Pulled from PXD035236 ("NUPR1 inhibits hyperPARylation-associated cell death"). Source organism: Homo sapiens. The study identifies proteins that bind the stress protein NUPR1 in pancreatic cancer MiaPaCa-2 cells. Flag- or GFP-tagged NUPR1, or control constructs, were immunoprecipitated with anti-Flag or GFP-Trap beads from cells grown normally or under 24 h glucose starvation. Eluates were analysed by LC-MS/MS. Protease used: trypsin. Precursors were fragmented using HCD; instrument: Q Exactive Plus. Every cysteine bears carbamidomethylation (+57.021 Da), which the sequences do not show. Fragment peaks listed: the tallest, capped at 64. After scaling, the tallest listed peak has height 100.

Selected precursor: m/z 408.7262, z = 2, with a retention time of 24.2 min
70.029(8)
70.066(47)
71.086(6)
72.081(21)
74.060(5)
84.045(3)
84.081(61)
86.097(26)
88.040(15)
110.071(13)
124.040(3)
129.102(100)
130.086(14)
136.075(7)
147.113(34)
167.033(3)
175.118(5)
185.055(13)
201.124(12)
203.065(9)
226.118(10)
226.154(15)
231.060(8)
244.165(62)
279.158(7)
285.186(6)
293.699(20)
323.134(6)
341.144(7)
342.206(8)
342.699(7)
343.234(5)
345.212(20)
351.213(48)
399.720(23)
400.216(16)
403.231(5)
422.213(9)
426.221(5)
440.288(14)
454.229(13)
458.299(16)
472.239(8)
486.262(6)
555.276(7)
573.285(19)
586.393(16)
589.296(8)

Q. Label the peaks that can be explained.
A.
70.066 immonium P
74.060 immonium T
84.081 immonium K-NH3
86.097 immonium L/I
88.040 a(1)+
129.102 y(1)-H2O+
130.086 y(1)-NH3+
147.113 y(1)+
203.065 a(2)+
226.154 y(2)-H2O+
231.060 b(2)+
244.165 y(2)+
285.186 y(5)-NH3++
293.699 y(5)++
341.144 b(3)-H2O+
342.206 y(6)-H2O++
342.699 y(6)-NH3++
343.234 KLT internal
345.212 y(3)+
351.213 y(6)++
399.720 prec-H2O++
400.216 prec-NH3++
440.288 y(4)-H2O+
454.229 b(4)-H2O+
458.299 y(4)+
472.239 b(4)+
555.276 b(5)-H2O+
573.285 b(5)+
586.393 y(5)+

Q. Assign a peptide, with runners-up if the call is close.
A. DDKLTPK
Match confidence: very strong

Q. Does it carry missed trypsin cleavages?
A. Number missed: 1, directly after K3.

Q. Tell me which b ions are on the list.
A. b2, b4 and b5.

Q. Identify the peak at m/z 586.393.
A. The signal at m/z 586.393 corresponds to y(5)+, namely the last 5 residues (KLTPK), charge 1+.

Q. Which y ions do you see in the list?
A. y1, y2, y3, y4, y5 and y6.